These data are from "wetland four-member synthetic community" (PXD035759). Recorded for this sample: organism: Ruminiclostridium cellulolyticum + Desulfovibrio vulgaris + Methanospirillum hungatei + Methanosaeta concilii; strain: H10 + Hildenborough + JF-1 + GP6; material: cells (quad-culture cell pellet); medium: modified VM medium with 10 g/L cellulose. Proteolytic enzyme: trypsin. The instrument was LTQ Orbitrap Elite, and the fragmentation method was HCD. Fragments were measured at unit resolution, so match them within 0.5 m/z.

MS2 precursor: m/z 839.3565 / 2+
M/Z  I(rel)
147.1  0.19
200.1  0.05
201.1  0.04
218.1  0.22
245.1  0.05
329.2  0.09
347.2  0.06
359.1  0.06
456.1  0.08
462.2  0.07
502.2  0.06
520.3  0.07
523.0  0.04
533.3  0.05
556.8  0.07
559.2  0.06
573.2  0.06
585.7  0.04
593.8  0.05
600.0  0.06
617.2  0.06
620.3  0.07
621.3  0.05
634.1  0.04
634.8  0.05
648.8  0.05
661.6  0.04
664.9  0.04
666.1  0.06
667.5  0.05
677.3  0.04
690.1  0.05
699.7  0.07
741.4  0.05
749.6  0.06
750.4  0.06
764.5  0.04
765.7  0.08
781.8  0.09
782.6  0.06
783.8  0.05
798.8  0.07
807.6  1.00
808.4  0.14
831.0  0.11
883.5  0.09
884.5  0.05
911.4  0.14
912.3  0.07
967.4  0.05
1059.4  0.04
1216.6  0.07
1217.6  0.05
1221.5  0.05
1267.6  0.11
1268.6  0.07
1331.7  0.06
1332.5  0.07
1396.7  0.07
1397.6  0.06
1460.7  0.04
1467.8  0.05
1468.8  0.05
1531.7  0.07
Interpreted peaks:
147.1 → y1 +K
218.1 → y2 +A
347.2 → y3 +E
462.2 → y4 +D
533.3 → y5 +A
620.3 → y6 +S
1332.5 → y11
781.8 → y13^2 +TE
502.2 → b4
617.2 → b5 +D
911.4 → b7 +FF
1216.6 → b10 +M[Oxidation]SA
1460.7 → b12 +DE
1531.7 → b13 +A
200.1 → y2-H2O
329.2 → y3-H2O
831.0 → parent-NH3^2
912.3 → b7 13C
1217.6 → b10 13C
Top candidate: DTERDFFM[Oxidation]SADEAK
Confidence in the match: almost certain, 99%
Elemental formula: C70H104N18O28S
Calculated monoisotopic mass: 1676.6988 Da
Precursor error: -0.2 ppm
Explained intensity: 31%
Bond coverage: 11 of 13
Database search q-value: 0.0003
Neutral mass: 1676.698 Da
Residues whose order the peaks leave open: T2-E3